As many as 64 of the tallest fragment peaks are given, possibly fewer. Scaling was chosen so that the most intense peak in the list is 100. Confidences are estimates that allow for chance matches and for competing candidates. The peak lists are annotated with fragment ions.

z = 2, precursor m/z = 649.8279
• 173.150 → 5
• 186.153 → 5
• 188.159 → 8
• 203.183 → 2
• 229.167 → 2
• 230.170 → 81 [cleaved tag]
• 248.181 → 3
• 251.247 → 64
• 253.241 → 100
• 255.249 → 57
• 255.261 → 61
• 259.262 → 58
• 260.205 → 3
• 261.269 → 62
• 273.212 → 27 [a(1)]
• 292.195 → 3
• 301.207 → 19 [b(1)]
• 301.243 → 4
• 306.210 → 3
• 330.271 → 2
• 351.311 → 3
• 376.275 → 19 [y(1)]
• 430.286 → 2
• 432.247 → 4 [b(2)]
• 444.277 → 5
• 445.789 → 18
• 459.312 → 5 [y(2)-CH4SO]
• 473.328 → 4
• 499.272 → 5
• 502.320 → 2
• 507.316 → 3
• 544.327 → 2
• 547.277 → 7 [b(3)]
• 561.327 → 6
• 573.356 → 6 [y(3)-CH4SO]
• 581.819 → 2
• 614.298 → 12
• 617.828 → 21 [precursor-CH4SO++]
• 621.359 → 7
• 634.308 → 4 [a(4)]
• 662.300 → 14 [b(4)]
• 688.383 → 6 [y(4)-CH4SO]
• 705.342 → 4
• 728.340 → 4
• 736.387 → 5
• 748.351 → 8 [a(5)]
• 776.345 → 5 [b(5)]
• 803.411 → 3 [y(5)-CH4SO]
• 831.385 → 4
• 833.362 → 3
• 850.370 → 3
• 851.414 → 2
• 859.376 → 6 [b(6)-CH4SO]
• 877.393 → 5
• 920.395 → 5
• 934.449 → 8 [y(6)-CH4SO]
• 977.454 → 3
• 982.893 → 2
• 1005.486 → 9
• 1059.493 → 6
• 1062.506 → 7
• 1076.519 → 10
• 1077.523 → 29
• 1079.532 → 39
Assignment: (tmt)-AMDDNM(ox)K(tmt), probability 0.85; else (tmt)-AM(ox)DDNMK(tmt), probability 0.05
PTMs: a TMT 6/10/11-plex tag on the N-terminus, oxidation on M6 and a TMT 6/10/11-plex tag on K7
Molecular formula: C47[13C]8H93N11[15N]2O18S2
Theoretical neutral mass: 1297.6412 Da
Precursor mass error: +0.0 ppm
Matched intensity: 27%
Backbone bonds with an ion: 6 of 6
Observed mass: 1297.641 Da

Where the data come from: Species: Mytilus galloprovincialis. Conditions of this sample: material: oocytes; multiplexed conditions: seawater control, DMSO 1.5 M, ethylene glycol 1.5 M, each cryoprotectant with flash freezing or monitored slow freezing; fraction: 3. Cleavage enzyme: trypsin. Tandem mass spectra were obtained on LTQ Orbitrap Elite.